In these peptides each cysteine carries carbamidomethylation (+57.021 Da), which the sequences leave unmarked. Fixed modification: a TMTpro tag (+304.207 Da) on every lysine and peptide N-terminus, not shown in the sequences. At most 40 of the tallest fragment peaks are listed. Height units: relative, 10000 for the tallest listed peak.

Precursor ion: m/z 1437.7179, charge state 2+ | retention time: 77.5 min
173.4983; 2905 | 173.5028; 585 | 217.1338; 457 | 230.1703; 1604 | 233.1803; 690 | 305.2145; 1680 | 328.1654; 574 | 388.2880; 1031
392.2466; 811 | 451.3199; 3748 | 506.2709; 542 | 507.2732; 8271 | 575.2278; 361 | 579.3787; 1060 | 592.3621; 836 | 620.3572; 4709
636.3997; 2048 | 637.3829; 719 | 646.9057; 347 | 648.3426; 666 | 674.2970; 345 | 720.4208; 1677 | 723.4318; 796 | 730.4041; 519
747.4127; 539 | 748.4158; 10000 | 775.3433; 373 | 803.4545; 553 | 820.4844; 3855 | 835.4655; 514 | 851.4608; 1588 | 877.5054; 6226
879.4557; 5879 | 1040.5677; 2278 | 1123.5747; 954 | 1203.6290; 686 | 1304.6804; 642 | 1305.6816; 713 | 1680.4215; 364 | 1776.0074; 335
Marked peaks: 305.2145 tag ion, 392.2466 b1, 451.3199 y1, 507.2732 b2, 579.3787 y2, 592.3621 a3, 620.3572 b3, 636.3997 y3, 720.4208 a4, 723.4318 y4, 730.4041 b4-H2O, 748.4158 b4, 803.4545 y5-NH3, 820.4844 y5, 851.4608 a5, 877.5054 y6, 879.4557 b5, 1040.5677 y7, 1123.5747 b7, 1203.6290 y8, 1304.6804 y9, 1305.6816 y9 isotope
Call: SDIQMPFTCSVTYYGPSGQK
Conf.: 0.99
Modified residues: only the fixed ones
Mass error: -0.4 ppm
Explained intensity: 82%
Cleavages seen: 15 of 19
Taxon: Rattus norvegicus
Stretches of unproven order: P6-F7, T8-V11

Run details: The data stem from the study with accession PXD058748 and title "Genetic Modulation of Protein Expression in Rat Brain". Sampled organism(s): Rattus norvegicus. Proteins were digested with trypsin. MS instrument: Orbitrap Fusion | fragmentation: HCD.